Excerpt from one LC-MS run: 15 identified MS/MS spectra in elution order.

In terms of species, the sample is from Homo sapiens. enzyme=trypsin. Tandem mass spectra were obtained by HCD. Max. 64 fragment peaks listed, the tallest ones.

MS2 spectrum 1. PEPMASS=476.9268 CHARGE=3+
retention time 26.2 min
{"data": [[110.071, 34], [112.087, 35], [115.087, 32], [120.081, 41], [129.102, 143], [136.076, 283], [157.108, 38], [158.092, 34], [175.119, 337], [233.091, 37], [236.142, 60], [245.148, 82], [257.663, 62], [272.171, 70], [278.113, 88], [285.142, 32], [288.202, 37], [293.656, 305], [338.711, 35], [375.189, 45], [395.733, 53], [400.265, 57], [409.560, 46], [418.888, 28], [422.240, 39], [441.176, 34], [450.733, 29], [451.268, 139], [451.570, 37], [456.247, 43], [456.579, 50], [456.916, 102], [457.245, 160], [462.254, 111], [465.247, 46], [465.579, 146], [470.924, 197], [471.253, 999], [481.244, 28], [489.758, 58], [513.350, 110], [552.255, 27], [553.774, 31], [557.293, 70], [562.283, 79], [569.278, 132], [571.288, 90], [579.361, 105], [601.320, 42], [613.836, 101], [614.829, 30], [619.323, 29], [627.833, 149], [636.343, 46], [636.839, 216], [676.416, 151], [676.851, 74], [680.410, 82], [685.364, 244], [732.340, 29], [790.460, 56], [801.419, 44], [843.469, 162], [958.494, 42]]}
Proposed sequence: RASRDYTKYLR
P(correct): 99%
Observed mass: 1427.759 Da
What each peak is:
112.087 → immonium R-NH3
136.076 → immonium Y
157.108 → y1-H2O
158.092 → b3++
175.119 → y1
236.142 → b4++
285.142 → b5-NH3++
288.202 → y2
293.656 → b5++
375.189 → b6++
422.240 → y6++
451.268 → y3
470.924 → prec-H2O+++
471.253 → prec-NH3+++
481.244 → b8-NH3++
489.758 → b8++
562.283 → b9-H2O++
569.278 → b5-NH3
571.288 → b9++
579.361 → y4
601.320 → y9++
619.323 → b10-NH3++
627.833 → b10++
636.839 → y10++
680.410 → y5
732.340 → b6-NH3
843.469 → y6
958.494 → y7

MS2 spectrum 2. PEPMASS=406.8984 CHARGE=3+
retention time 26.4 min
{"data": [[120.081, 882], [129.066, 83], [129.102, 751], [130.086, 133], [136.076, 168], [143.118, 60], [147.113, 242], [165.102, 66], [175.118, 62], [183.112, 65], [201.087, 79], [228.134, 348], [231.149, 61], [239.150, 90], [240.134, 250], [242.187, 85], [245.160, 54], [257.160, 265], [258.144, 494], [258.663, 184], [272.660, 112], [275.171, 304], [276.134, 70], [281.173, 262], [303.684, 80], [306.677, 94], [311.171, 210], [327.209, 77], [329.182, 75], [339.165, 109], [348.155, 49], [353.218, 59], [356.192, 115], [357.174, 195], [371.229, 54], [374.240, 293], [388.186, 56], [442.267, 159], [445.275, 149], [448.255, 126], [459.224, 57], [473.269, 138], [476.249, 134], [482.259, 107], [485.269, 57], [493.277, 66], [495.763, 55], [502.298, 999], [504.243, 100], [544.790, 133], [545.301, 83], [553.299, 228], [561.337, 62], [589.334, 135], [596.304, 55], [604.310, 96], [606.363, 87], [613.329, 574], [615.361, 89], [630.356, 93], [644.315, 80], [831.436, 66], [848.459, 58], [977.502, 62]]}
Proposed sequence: IKQ(deam)AFQGAVQK
P(correct): 99%
Observed mass: 1217.673 Da
What each peak is:
120.081 → immonium F
129.066 → int. GA
129.102 → y1-H2O
130.086 → y1-NH3
147.113 → y1
201.087 → int. Q(deam)A
228.134 → int. VQ
242.187 → b2
257.160 → y2-H2O
258.144 → y2-NH3
275.171 → y2
276.134 → int. FQ
329.182 → int. KQ(deam)A
348.155 → int. Q(deam)AF
353.218 → b3-H2O
356.192 → int. QGAV
371.229 → b3
374.240 → y3
442.267 → b4
445.275 → y4
476.249 → int. KQ(deam)AF
485.269 → y5-NH3
502.298 → y5
544.790 → y10-NH3++
553.299 → y10++
561.337 → a5
589.334 → b5
613.329 → y6-NH3
630.356 → y6
831.436 → y8-NH3
848.459 → y8
977.502 → y9

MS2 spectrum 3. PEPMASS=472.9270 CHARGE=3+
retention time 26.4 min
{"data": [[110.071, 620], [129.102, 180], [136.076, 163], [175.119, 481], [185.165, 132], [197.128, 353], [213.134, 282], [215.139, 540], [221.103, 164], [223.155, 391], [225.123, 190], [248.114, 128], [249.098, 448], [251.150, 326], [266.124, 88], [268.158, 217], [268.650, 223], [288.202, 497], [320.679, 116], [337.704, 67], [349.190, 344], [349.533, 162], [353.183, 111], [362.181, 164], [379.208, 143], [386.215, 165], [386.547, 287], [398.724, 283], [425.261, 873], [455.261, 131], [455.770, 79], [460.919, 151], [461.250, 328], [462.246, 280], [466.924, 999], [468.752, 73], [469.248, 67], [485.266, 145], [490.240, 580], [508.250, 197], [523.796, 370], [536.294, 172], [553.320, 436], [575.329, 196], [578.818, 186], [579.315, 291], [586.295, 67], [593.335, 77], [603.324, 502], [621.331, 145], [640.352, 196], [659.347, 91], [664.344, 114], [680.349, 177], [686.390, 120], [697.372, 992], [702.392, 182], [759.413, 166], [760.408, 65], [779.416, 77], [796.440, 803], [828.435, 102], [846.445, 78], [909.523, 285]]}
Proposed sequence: ELQHIVGSQHIR
P(correct): 99%
Observed mass: 1415.759 Da
What each peak is:
110.071 → immonium H
175.119 → y1
213.134 → y3++
215.139 → a2
223.155 → int. HI-CO
225.123 → b2-H2O
251.150 → int. HI
266.124 → int. QH
268.650 → y4-NH3++
288.202 → y2
320.679 → y5++
349.190 → y6++
349.533 → y9+++
353.183 → b3-H2O
379.208 → int. LQH
398.724 → y7++
425.261 → y3
455.261 → y8++
466.924 → prec-H2O+++
490.240 → b4-H2O
508.250 → b4
523.796 → y9++
536.294 → y4-NH3
553.320 → y4
578.818 → y10-H2O++
579.315 → y10-NH3++
593.335 → a5
603.324 → b5-H2O
621.331 → b5
640.352 → y5
680.349 → y6-NH3
697.372 → y6
702.392 → b6-H2O
759.413 → b7-H2O
779.416 → y7-NH3
796.440 → y7
846.445 → b8-H2O
909.523 → y8

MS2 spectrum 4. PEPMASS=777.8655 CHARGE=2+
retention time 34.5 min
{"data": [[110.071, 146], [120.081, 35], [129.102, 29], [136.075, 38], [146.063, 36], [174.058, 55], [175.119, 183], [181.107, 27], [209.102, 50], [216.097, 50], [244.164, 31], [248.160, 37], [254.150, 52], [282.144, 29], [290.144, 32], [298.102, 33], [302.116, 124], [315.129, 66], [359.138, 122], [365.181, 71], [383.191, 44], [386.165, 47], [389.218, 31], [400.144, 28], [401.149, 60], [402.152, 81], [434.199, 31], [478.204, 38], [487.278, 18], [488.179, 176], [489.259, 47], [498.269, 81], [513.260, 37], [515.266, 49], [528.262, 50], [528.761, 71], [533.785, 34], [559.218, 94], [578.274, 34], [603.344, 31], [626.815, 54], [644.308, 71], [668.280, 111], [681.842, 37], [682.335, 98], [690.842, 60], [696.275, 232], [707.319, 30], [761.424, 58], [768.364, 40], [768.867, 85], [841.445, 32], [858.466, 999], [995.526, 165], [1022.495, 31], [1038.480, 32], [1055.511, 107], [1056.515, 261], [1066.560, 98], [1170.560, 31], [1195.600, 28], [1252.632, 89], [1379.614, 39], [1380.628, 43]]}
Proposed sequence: (carb)-MQGEAHPSASLIDR
P(correct): 90%
Observed mass: 1553.716 Da
What each peak is:
110.071 → immonium H
175.119 → y1
181.107 → int. AH-CO
209.102 → int. AH
290.144 → y2
315.129 → int. QGE
386.165 → int. QGEA
489.259 → y9-H2O++
498.269 → y9++
533.785 → y10++
603.344 → y5
626.815 → y12++
681.842 → y13-H2O++
682.335 → y13-NH3++
690.842 → y13++
761.424 → y7
768.867 → prec-H2O++
841.445 → y8-NH3
858.466 → y8
995.526 → y9
1066.560 → y10
1195.600 → y11
1252.632 → y12
1380.628 → b13

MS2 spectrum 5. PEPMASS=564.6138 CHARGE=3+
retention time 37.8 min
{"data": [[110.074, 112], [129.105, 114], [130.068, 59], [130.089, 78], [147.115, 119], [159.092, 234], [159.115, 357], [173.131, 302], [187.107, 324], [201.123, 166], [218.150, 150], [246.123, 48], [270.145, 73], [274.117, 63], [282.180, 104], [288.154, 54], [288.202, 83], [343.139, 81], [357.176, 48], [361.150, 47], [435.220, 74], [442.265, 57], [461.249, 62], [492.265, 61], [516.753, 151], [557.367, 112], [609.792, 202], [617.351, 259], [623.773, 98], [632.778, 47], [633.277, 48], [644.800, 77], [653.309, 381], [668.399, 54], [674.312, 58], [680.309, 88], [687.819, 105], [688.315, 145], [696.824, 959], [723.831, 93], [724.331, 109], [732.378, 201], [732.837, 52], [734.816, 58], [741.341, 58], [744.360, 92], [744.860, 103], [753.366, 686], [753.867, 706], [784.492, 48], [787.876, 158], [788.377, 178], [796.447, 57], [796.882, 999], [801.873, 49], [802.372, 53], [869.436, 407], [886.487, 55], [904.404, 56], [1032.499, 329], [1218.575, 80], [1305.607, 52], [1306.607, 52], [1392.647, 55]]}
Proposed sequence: VSLSSWYHDRGWAK
P(correct): 99%
Observed mass: 1690.820 Da
What each peak is:
147.115 → y1
159.092 → immonium W
159.115 → a2
187.107 → b2
201.123 → y2-NH3
218.150 → y2
246.123 → int. SW-CO
270.145 → int. SLS-H2O
274.117 → int. SW
282.180 → b3-H2O
288.154 → int. SLS
343.139 → int. SSW-H2O
361.150 → int. SSW
435.220 → y7++
461.249 → y4
516.753 → y8++
609.792 → y9++
617.351 → y5
644.800 → b11++
653.309 → y10++
687.819 → y11-H2O++
688.315 → y11-NH3++
696.824 → y11++
732.378 → y6
744.360 → y12-H2O++
744.860 → y12-NH3++
753.366 → y12++
753.867 → y12++ isotope
787.876 → y13-H2O++
788.377 → y13-NH3++
796.882 → y13++
869.436 → y7
1032.499 → y8
1218.575 → y9
1305.607 → y10
1306.607 → y10 isotope
1392.647 → y11

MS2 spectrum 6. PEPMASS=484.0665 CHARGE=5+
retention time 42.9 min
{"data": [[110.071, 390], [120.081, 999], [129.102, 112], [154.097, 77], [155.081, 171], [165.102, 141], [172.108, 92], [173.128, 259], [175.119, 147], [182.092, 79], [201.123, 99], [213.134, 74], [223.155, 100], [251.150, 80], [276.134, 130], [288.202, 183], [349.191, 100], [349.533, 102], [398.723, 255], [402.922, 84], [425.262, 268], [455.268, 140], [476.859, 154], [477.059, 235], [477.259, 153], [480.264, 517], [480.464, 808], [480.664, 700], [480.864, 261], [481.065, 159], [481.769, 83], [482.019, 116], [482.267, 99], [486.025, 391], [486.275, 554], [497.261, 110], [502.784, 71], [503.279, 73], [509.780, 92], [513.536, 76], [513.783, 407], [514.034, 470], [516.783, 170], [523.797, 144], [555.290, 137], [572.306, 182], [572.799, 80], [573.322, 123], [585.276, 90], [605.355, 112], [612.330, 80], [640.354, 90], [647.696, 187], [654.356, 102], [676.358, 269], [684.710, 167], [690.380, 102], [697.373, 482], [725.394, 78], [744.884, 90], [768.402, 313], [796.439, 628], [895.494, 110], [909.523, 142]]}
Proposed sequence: (ac)-QAFQGAVQKELQHIVGSQHIR
P(correct): 90%
Observed mass: 2415.296 Da
What each peak is:
110.071 → immonium H
120.081 → immonium F
175.119 → y1
213.134 → y3++
223.155 → int. HI-CO
251.150 → int. HI
276.134 → int. FQ
288.202 → y2
349.191 → y6++
349.533 → y9+++
398.723 → y7++
425.262 → y3
455.268 → y8++
480.464 → prec-H2O^5
480.664 → prec-NH3^5
480.864 → prec-NH3^5 isotope
481.065 → prec-NH3^5 2nd isotope
523.797 → y9++
640.354 → y5
697.373 → y6
796.439 → y7
909.523 → y8

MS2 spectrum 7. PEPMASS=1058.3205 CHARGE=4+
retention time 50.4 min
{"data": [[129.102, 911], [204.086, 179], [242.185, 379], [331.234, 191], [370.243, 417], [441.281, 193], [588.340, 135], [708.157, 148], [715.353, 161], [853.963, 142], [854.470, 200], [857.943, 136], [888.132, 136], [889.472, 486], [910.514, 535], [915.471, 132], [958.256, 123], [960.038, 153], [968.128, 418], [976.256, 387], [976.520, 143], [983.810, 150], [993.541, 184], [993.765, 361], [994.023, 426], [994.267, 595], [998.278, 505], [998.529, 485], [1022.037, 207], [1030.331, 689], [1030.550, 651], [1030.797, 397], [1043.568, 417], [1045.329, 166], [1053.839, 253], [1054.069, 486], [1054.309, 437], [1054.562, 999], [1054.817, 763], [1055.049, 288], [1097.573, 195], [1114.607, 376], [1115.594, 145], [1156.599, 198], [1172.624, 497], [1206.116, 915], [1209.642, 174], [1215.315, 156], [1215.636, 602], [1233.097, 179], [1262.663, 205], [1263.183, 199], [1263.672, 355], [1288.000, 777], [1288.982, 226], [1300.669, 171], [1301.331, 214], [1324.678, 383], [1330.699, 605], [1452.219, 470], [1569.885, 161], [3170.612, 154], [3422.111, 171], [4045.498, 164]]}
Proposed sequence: IKQAFQGAVQKELQHIVGSQHIRAEKAMVDGSWLDLAK
P(correct): 90%
Observed mass: 4229.253 Da
What each peak is:
129.102 → y1-H2O
242.185 → b2
331.234 → y3
370.243 → b3
441.281 → b4
588.340 → b5
853.963 → b15++
854.470 → b15++ isotope
889.472 → y8
910.514 → b16++
960.038 → b17++
1053.839 → prec-H2O++++
1054.069 → prec-NH3++++
1054.562 → b10-NH3
1114.607 → b30+++
1156.599 → y21++
1206.116 → y22++
1262.663 → y23++
1300.669 → b35+++
1569.885 → b14

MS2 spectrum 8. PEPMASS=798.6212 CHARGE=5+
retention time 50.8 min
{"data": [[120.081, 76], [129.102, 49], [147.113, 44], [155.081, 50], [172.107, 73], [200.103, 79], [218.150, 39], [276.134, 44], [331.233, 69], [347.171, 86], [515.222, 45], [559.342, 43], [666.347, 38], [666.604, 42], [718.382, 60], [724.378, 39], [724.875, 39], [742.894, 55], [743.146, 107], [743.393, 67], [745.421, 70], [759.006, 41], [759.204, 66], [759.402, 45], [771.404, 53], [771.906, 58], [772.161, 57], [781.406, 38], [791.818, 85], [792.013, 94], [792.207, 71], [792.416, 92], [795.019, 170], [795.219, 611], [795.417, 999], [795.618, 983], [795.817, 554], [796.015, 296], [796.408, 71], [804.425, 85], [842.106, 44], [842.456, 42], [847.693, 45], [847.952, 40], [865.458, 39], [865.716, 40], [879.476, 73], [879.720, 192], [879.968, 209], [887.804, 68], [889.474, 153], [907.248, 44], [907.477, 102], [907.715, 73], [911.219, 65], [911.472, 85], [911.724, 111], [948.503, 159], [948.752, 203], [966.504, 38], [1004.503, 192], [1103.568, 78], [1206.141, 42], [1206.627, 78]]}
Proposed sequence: QAFQGAVQKELQHIVGSQHIRAEKAMVDGSWLDLAK
P(correct): 90%
Observed mass: 3988.070 Da
What each peak is:
120.081 → immonium F
129.102 → y1-H2O
147.113 → y1
172.107 → a2
200.103 → b2
218.150 → y2
331.233 → y3
347.171 → b3
515.222 → b5-NH3
559.342 → y5
724.378 → b13-H2O++
724.875 → b13-NH3++
745.421 → y6
771.404 → y21+++
781.406 → b14-NH3++
795.019 → prec-H2O^5
795.219 → prec-NH3^5
795.417 → prec-NH3^5 isotope
795.618 → prec-NH3^5 2nd isotope
795.817 → prec-NH3^5 3rd isotope
804.425 → y22+++
842.106 → y23+++
887.804 → y24+++
889.474 → y8
911.472 → b17++
966.504 → b18-H2O++
1004.503 → y9
1103.568 → y10
1206.141 → y22++

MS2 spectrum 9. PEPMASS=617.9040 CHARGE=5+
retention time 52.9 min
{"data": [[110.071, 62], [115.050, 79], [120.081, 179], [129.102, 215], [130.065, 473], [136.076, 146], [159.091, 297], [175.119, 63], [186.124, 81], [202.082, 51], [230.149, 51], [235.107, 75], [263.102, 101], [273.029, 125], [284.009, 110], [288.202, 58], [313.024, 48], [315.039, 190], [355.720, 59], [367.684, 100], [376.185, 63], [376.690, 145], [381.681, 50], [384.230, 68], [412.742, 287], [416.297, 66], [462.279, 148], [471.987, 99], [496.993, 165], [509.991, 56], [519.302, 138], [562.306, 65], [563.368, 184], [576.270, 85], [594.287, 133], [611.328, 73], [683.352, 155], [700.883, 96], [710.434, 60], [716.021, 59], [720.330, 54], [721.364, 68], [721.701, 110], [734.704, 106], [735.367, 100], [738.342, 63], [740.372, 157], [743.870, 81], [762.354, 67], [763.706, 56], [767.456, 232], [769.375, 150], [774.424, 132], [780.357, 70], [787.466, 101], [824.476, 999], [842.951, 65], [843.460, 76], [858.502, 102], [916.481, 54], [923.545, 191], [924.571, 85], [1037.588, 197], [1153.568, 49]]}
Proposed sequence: GGSTKYWSGNSEFHFYSINVGGFFKLR
P(correct): 99%
Observed mass: 3084.484 Da
What each peak is:
110.071 → immonium H
115.050 → b2
120.081 → immonium F
136.076 → immonium Y
159.091 → immonium W
175.119 → y1
202.082 → b3
230.149 → int. TK
288.202 → y2
355.720 → y5++
381.681 → b7-H2O++
384.230 → y6++
412.742 → y7++
416.297 → y3
462.279 → y8++
519.302 → y9++
562.306 → y14+++
563.368 → y4
576.270 → b6-H2O
594.287 → b6
611.328 → y15+++
683.352 → y17+++
700.883 → y12++
710.434 → y5
721.364 → y18+++
721.701 → y18+++ isotope
740.372 → y19+++
762.354 → b7-H2O
767.456 → y6
769.375 → y20+++
774.424 → y13++
780.357 → b7
824.476 → y7
842.951 → y14++
843.460 → y14++ isotope
916.481 → y15++
923.545 → y8
1037.588 → y9
1153.568 → y20++

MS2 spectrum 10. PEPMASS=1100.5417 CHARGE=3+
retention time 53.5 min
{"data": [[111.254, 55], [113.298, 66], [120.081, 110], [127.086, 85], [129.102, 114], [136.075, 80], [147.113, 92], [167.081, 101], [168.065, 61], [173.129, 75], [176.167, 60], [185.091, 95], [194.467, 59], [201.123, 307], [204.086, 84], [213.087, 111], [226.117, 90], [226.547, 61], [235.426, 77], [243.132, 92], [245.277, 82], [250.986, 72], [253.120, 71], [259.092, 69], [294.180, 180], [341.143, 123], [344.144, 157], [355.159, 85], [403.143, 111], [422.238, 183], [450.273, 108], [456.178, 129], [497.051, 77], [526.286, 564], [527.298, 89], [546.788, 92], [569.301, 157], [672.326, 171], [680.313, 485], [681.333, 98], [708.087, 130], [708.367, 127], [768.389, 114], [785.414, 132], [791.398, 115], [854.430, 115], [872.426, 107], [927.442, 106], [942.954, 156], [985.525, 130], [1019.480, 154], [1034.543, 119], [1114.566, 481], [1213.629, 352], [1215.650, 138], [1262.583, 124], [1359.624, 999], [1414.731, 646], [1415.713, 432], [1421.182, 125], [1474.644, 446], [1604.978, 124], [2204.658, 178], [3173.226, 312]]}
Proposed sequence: LRSGEEISIEVSNPSLLDPDQDATYFGAFK picked at isotope +1
P(correct): 85%
Observed mass: 3298.603 Da (M+1 peak)
What each peak is:
120.081 → immonium F
127.086 → b2-NH3++
129.102 → y1-H2O
136.075 → immonium Y
147.113 → y1
167.081 → int. PS-H2O
173.129 → int. IS-CO
185.091 → int. PS
201.123 → int. IS
213.087 → int. DP
243.132 → int. EI
259.092 → int. EE
294.180 → y2
341.143 → int. PDQ
403.143 → int. SGEE
422.238 → y4
526.286 → int. PSLLD
569.301 → y5
672.326 → b6
680.313 → y12++
768.389 → b7-NH3
785.414 → b7
791.398 → b15-NH3++
854.430 → b8-H2O
942.954 → y17++
985.525 → b9
1019.480 → y9
1114.566 → b10
1213.629 → b11
1262.583 → y11
1359.624 → y12
1414.731 → b13
1474.644 → y13

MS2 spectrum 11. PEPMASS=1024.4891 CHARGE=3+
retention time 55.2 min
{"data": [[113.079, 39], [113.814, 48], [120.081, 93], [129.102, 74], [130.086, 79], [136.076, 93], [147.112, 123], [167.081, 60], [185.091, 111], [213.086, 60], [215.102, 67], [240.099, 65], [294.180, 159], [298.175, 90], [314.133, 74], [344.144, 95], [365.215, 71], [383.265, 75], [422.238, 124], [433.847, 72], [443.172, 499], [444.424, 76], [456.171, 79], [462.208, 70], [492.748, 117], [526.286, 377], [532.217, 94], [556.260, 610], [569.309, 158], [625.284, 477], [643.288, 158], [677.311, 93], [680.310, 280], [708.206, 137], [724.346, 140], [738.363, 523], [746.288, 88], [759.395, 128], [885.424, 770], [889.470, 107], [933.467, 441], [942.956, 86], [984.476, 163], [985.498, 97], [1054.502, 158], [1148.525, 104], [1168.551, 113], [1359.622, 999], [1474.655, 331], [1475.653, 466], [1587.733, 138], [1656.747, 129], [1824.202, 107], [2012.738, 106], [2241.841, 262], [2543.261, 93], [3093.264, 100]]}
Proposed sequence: (ac)-SGEEISIEVSNPSLLDPDQDATYFGAFK
P(correct): 90%
Observed mass: 3070.445 Da
What each peak is:
120.081 → immonium F
129.102 → y1-H2O
130.086 → y1-NH3
136.076 → immonium Y
147.112 → y1
294.180 → y2
298.175 → int. PSL
365.215 → y3
422.238 → y4
456.171 → int. DPDQ
526.286 → int. PSLLD
569.309 → y5
680.310 → y12++
885.424 → y16-H2O++
942.956 → y17++
1148.525 → y21-H2O++
1359.622 → y12
1474.655 → y13
1475.653 → y13 isotope
1587.733 → y14

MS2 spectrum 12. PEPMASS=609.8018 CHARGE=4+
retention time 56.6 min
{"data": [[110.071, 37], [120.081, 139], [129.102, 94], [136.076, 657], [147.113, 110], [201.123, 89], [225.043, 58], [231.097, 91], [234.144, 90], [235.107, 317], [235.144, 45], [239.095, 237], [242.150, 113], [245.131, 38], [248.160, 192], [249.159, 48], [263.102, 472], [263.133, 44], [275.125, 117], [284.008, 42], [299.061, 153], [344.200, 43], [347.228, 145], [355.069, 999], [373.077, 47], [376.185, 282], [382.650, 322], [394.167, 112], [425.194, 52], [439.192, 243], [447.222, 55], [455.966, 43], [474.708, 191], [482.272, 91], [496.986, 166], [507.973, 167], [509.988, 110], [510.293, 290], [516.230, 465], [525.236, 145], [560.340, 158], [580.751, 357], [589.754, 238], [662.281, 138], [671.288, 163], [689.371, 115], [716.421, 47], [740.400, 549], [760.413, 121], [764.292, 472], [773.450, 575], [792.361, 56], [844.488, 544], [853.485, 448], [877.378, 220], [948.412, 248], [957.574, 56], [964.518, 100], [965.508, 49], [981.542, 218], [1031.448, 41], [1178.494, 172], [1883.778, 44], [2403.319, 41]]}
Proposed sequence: HHETSGDLATEYLQLMVYVTK picked at isotope +1
P(correct): 90%
Observed mass: 2435.178 Da (M+1 peak)
What each peak is:
110.071 → immonium H
129.102 → y1-H2O
136.076 → immonium Y
147.113 → y1
201.123 → int. VT
231.097 → int. ET
242.150 → int. LQ
245.131 → int. LM
248.160 → y2
275.125 → b2
344.200 → int. LMV
347.228 → y3
382.650 → b7++
439.192 → b8++
474.708 → b9++
482.272 → y8-H2O++
510.293 → y4
516.230 → b10-H2O++
525.236 → b10++
580.751 → b11-H2O++
589.754 → b11++
662.281 → b12-H2O++
671.288 → b12++
740.400 → y6
764.292 → b7
853.485 → y7
877.378 → b8
948.412 → b9
964.518 → y8-NH3
981.542 → y8
1031.448 → b10-H2O
1178.494 → b11

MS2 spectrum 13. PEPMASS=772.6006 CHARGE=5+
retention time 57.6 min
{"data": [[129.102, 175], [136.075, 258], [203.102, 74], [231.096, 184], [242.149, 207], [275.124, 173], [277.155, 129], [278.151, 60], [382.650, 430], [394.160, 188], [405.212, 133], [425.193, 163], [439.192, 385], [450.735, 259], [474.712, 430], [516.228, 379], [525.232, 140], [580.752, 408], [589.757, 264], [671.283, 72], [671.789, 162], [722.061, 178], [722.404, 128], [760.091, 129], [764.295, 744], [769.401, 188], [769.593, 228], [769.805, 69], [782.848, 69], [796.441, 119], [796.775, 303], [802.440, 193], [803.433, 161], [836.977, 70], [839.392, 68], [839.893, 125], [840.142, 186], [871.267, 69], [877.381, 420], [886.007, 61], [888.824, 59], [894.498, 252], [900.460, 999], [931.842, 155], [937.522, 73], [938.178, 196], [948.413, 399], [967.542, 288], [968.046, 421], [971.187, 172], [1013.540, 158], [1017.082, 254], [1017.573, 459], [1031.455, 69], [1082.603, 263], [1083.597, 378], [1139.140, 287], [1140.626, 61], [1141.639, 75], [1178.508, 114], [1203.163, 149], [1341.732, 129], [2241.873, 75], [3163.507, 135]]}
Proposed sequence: HHETSGDLATEYLQLMVYVTKTSIKIPSSHTLMK
P(correct): 99%
Observed mass: 3857.967 Da
What each peak is:
129.102 → y1-H2O
136.075 → immonium Y
203.102 → int. ET-CO
231.096 → int. ET
242.149 → int. LQ
275.124 → b2
277.155 → int. YL
278.151 → y2
382.650 → b7++
394.160 → int. TEY
405.212 → int. YLQ
439.192 → b8++
450.735 → y8++
474.712 → b9++
516.228 → b10-H2O++
525.232 → b10++
580.752 → b11-H2O++
589.757 → b11++
671.283 → b12++
722.061 → y19+++
764.295 → b7
782.848 → b14-H2O++
802.440 → y21+++
839.392 → b15-H2O++
839.893 → b15-NH3++
840.142 → y22+++
877.381 → b8
886.007 → y16++
894.498 → y23+++
900.460 → y8
937.522 → y24+++
948.413 → b9
967.542 → y17++
968.046 → y17++ isotope
971.187 → y25+++
1013.540 → y9
1017.082 → y18++
1031.455 → b10-H2O
1082.603 → y19++
1139.140 → y20++
1141.639 → y10
1178.508 → b11
1203.163 → y21++
1341.732 → y12

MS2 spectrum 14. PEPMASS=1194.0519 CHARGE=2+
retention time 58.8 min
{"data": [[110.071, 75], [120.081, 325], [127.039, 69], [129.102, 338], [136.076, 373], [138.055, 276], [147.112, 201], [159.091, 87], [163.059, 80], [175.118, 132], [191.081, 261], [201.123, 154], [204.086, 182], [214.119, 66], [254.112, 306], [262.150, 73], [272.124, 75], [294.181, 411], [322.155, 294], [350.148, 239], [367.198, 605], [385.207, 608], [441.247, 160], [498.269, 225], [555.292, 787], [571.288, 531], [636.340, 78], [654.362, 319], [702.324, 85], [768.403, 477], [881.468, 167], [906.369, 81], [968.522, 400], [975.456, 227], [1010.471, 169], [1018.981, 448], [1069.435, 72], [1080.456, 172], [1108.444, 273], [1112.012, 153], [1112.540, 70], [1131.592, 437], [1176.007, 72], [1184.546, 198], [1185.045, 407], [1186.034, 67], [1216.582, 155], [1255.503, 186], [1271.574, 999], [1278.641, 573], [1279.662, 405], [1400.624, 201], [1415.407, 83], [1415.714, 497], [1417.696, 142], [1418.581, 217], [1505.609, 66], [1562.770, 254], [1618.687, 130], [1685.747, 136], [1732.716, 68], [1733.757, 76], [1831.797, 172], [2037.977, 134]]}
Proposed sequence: YWSGNSEFHFYSINVGGFFK picked at isotope +1
P(correct): 90%
Observed mass: 2386.089 Da (M+1 peak)
What each peak is:
110.071 → immonium H
120.081 → immonium F
129.102 → y1-H2O
136.076 → immonium Y
147.112 → y1
159.091 → immonium W
201.123 → int. SI
214.119 → int. NV
294.181 → y2
322.155 → a2
350.148 → b2
441.247 → y3
498.269 → y4
555.292 → y5
654.362 → y6
768.403 → y7
968.522 → y9
975.456 → y17++
1010.471 → y18-NH3++
1018.981 → y18++
1080.456 → a9
1108.444 → b9
1112.012 → y19++
1131.592 → y10
1184.546 → prec-H2O++
1185.045 → prec-NH3++
1255.503 → b10
1278.641 → y11
1415.714 → y12
1418.581 → b11
1505.609 → b12
1562.770 → y13
1618.687 → b13
1732.716 → b14
1831.797 → b15

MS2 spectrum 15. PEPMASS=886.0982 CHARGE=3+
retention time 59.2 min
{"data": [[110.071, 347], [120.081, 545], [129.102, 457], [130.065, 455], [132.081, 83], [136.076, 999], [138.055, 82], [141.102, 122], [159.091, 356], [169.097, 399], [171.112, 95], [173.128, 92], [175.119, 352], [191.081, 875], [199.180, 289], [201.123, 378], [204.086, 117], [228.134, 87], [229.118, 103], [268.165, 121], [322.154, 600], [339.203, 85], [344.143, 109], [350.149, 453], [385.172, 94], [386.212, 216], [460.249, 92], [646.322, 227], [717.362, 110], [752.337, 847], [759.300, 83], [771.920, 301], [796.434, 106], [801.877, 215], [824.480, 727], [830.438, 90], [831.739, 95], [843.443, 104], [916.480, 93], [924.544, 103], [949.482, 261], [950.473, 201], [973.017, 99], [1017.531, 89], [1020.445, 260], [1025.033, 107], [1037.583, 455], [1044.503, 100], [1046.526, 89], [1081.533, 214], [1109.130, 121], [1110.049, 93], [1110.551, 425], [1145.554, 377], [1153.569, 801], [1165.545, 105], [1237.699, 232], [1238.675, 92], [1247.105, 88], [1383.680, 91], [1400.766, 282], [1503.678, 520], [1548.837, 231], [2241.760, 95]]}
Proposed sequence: YWSGNSEFHFYSINVGGFFKLR picked at isotope +1
P(correct): 90%
Observed mass: 2655.273 Da (M+1 peak)
What each peak is:
110.071 → immonium H
120.081 → immonium F
136.076 → immonium Y
159.091 → immonium W
175.119 → y1
322.154 → a2
350.149 → b2
824.480 → y7
916.480 → y15++
1037.583 → y9
1081.533 → y18++
1110.049 → y19++
1110.551 → y19++ isotope
1153.569 → y20++
1237.699 → y11
1400.766 → y12